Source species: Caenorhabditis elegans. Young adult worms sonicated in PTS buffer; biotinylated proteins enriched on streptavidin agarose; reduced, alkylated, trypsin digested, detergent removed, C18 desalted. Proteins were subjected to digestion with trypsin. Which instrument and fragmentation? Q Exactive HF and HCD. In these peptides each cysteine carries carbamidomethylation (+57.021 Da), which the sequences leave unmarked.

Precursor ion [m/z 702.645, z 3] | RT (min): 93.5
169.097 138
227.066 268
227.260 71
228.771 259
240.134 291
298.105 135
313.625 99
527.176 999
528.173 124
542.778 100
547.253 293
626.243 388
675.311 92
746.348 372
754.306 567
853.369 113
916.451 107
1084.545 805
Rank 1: (ac)-S(ph)DAGGDVQVAPAAVAQGPMDK
Conf.: 99%
PTMs: acetylation on the N-terminus and phosphorylation on S1 | Elemental formula: C84H137N24O35PS | Monoisotopic mass: 2104.9137 Da | Intensity explained: 79% | Backbone bonds with an ion: 5 of 20 | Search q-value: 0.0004 | Measured neutral mass: 2104.913 Da | Order not shown by the fragments: S1-A10, P11-A12, A13-V14, G17-K21
Peak identities:
  169.097 int. AP
  227.066 b2-H3PO4
  240.134 int. APA
  298.105 b3-H3PO4
  527.176 b6-H3PO4
  542.778 y11++
  547.253 y5
  626.243 b7-H3PO4
  675.311 y6
  746.348 y7
  853.369 b9-H3PO4
  916.451 y9
  1084.545 y11